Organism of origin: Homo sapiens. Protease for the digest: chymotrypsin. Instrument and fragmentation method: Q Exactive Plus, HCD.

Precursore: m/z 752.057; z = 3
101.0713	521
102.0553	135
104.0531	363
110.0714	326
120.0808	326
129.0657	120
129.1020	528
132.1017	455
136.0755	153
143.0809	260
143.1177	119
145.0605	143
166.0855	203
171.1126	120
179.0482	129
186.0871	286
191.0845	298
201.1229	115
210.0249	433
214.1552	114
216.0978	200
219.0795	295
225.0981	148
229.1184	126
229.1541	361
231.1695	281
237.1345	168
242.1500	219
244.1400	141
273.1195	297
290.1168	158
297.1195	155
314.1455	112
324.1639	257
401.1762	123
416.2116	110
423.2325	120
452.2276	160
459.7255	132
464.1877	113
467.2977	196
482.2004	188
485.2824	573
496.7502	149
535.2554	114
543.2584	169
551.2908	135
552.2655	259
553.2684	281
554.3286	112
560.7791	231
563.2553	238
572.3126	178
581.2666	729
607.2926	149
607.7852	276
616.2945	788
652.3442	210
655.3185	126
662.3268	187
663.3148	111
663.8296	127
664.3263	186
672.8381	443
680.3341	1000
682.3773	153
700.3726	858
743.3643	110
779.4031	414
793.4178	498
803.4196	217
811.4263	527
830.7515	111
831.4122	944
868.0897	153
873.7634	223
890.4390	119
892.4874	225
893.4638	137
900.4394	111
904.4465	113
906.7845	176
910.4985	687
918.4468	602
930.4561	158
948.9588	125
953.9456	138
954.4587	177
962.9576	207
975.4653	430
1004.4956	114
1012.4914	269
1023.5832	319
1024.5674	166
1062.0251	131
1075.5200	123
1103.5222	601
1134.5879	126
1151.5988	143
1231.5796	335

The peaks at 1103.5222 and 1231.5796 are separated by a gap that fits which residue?
Spacing 128.0574 -> glutamine (Q), residue mass 128.0586.

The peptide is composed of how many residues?
Residue count: 20.

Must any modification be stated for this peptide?
Nope.

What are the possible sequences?
SRLQSQMSGQQLVEQSHVVL - almost certain, 99%

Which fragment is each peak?
831.4122 b7+, 700.3726 b6+, 616.2945 b11++, 910.4985 y8+, 918.4468 b8+, 1103.5222 b10+, 485.2824 b4+, 811.4263 y7+, 101.0713 Imm-Q, 793.4178 y7-H2O+, 132.1017 y1+, 672.8381 b12++, 975.4653 b9+, 104.0531 Imm-M, 1231.5796 b11+, 110.0714 Imm-H, 1023.5832 y9+, 191.0845 int. MS-CO, 273.1195 int. SGQ, 219.0795 int. MS, 186.0871 int. GQ, 231.1695 y2+, 607.7852 b11-NH3++, 1012.4914 b18++, 552.2655 b10++, 324.1639 int. SHV, 892.4874 y8-H2O+, 242.1500 int. LQ, 803.4196 a7+, 962.9576 b17++, 216.0978 int. QS, 467.2977 y4+, 482.2004 int. EQSH, 664.3263 b12-NH3++, 572.3126 b5+, 954.4587 b17-NH3++, 543.2584 b10-H2O++, 237.1345 int. HV, 452.2276 int. QSHV, 607.2926 b11-H2O++, 225.0981 int. SH, 145.0605 int. SG, 244.1400 b2+, 893.4638 y8-NH3+, 102.0553 Imm-E, 459.7255 b8++, 1062.0251 b19++, 663.8296 b12-H2O++, 229.1184 int. VE, 401.1762 int. SGQQ, 423.2325 int. SHVV, 201.1229 int. VE-CO, 214.1552 int. LQ-CO, 314.1455 int. GQQ, 554.3286 y5+, 900.4394 b8-H2O+, 416.2116 b7++